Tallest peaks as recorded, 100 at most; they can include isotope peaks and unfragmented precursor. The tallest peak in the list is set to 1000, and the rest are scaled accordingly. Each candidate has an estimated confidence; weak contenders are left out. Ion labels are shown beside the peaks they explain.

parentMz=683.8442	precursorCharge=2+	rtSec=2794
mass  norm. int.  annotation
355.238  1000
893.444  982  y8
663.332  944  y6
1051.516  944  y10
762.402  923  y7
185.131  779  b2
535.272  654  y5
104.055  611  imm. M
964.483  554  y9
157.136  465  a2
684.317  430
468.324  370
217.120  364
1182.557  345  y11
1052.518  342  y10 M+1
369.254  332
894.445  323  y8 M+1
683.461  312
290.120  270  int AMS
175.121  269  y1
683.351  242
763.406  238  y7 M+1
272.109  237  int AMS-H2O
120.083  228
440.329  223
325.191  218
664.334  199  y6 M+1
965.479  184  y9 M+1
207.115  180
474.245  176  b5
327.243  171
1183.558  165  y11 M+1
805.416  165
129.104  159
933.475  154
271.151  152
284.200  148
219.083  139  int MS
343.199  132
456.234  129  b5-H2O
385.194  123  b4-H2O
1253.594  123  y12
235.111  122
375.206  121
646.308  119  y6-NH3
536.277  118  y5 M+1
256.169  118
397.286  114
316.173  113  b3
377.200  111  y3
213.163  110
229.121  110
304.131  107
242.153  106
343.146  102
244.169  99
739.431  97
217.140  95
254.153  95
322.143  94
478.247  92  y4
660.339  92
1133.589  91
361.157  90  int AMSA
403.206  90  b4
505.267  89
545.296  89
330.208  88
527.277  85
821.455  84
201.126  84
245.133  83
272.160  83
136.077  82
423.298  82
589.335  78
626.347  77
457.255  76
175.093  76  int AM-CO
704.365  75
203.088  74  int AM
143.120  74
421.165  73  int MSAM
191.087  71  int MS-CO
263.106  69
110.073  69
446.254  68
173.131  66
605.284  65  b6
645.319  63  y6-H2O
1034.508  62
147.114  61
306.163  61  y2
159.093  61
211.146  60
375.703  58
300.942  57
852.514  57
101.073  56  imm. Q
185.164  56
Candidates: {"LAMSAMVQGTAMR": 0.99}
Modifications: none | Molecular formula: C55H99N17O17S3 | Precursor error: +12.5 ppm | Matched intensity: 57% | Bond coverage: 12 of 12 | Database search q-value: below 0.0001 | Measured neutral mass: 1365.674 Da | Stretches of unproven order: none

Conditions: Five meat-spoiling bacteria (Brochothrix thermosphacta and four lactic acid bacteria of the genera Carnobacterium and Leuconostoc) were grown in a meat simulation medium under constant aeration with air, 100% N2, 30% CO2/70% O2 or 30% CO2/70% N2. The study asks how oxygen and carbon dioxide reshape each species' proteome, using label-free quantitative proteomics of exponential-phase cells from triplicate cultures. Protein cleavage by trypsin. Instrument = Q Exactive HF-X; fragmentation = HCD.